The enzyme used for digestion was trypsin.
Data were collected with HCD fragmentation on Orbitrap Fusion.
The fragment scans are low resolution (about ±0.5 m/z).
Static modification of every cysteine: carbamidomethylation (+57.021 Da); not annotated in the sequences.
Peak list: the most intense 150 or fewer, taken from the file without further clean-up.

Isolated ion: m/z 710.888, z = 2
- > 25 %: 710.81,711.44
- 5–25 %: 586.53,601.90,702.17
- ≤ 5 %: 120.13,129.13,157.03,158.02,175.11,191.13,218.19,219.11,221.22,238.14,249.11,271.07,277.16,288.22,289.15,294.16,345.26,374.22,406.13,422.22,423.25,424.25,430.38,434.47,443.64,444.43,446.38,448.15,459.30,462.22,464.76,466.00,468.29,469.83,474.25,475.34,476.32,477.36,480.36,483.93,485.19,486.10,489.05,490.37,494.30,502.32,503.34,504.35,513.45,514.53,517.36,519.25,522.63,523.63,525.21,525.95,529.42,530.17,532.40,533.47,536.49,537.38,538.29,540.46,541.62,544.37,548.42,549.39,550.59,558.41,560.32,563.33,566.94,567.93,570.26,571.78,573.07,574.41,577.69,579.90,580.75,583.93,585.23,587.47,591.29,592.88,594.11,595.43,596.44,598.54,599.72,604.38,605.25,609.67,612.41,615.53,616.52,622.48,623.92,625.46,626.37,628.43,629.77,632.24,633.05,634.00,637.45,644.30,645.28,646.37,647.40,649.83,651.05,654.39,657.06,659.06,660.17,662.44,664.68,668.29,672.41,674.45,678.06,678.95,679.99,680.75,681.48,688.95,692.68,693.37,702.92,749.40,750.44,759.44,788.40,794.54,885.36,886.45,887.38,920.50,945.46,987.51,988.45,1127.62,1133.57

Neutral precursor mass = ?
(m/z − 1.00728) × 2 = 1419.761 Da.

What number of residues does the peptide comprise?
The peptide is 12 residues long.

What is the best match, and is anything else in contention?
* RHPIEQVGSELR 0.99

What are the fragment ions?
129.13	a1+
157.03	y1-H2O+
175.11	y1+
277.16	b2-NH3+
288.22	y2+
294.16	b2+
374.22	b3-NH3+
476.32	a4+
605.25	a5+
702.17	parent-H2O++
788.40	y7+
987.51	b9-NH3+
988.45	b9-NH3+ isotope
1127.62	y10+
1133.57	b10+

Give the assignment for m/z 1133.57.
The peak at m/z 1133.57 is b10+: the first 10 residues (RHPIEQVGSE), charge 1+.

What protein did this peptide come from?
Ketol-acid reductoisomerase (ilvC, A0ABU5LRT0, Sphingomonas sanguinis), residues 311 to 322 (shared; other genes: 1).

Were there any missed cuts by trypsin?
Yes, 1; the enzyme did not cut after R1.

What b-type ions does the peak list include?
b2 and b10.